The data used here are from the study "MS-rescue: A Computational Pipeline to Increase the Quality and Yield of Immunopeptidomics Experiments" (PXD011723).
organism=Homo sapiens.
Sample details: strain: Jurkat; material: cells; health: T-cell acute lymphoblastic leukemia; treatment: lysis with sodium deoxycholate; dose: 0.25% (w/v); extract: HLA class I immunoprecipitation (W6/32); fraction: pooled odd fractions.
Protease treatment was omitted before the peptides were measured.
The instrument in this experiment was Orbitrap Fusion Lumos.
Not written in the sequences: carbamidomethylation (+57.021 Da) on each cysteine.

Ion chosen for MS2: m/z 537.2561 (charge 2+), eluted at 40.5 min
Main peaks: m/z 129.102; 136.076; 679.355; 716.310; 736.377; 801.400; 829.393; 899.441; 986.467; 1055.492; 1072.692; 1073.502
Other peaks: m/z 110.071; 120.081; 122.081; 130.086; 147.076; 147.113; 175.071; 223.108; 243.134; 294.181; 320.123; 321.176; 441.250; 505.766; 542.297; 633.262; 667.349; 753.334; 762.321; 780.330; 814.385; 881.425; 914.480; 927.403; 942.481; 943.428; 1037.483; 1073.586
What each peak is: y1 +K at 147.113, y2 +F at 294.181, y3 +F at 441.250, y4 +T at 542.297, y5 +H at 679.355, y6 +G at 736.377, y7 +Y at 899.441, y8 +S at 986.467, b2 +SS at 175.071, b6 at 633.262, b7 +F at 780.330, b8 +F at 927.403, y1-H2O at 129.102, y1-NH3 at 130.086, y7-H2O at 881.425, b3-H2O at 320.123, b7-H2O at 762.321, a2 at 147.076, prec at 1073.502, imm H at 110.071, imm F at 120.081, imm Y at 136.076
Best candidate: SSYGHTFFK (99%)
Modifications: none
Molecular formula: C51H68N12O14
Calculated mass: 1072.4978 Da
Mass error: -0.1 ppm
Matched intensity: 65%
Cleavages seen: 8 of 8
Source protein: Puratrophin-1 (PLEKHG4, Q58EX7)
Protein positions: 836-844
Species: Homo sapiens
Residues whose order the peaks leave open: none